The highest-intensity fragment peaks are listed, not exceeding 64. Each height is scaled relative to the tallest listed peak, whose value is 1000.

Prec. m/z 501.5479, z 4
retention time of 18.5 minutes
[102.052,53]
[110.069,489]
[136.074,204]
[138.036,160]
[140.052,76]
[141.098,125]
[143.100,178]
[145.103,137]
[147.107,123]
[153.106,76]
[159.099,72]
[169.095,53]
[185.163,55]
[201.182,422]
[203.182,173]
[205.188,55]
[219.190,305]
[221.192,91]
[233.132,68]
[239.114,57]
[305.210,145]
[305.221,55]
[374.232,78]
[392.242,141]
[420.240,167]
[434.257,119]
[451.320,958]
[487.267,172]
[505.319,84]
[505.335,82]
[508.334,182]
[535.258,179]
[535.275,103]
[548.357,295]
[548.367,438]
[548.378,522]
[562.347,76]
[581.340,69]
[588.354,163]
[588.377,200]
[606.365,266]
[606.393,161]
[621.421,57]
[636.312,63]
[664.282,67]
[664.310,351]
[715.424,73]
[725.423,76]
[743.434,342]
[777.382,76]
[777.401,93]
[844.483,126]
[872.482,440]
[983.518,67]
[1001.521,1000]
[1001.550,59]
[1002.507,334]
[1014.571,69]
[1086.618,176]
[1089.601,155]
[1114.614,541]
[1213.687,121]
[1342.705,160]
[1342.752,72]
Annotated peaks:
* 110.069 = immonium H
* 239.114 = int(TH)
* 392.242 = b1
* 451.320 = y1
* 505.335 = b2
* 548.367 = y2
* 588.377 = b3-H2O
* 606.365 = b3
* 725.423 = b4-H2O
* 743.434 = b4
* 844.483 = a5
* 872.482 = b5
* 983.518 = b6-H2O
* 1001.521 = b6
* 1114.614 = b7
* 1213.687 = b8
* 1342.705 = b9
Interpretation: [+304.2054]-SLTHEEIVEIPK[+304.2054]
Match probability: 99%
Other contenders: none in contention
Elemental formula: C76[13C]14H151N21[15N]2O27
Intensity explained: 45%
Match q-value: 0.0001
Protein: Uncharacterized protein (Ahy_B03g064011, A0A444ZYG1)
Position in protein: 207-218
Taxon: Arachis hypogaea
Residues whose order the peaks leave open: none

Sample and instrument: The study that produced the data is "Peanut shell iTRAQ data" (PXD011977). This sample is of Arachis hypogaea origin. Conditions of this sample: run type: fraction series; material: shell; extract: high-pH reversed-phase peptide fraction; itraq channels: mixed treatment conditions. Proteins were cut into peptides with trypsin. The instrument was TripleTOF 5600.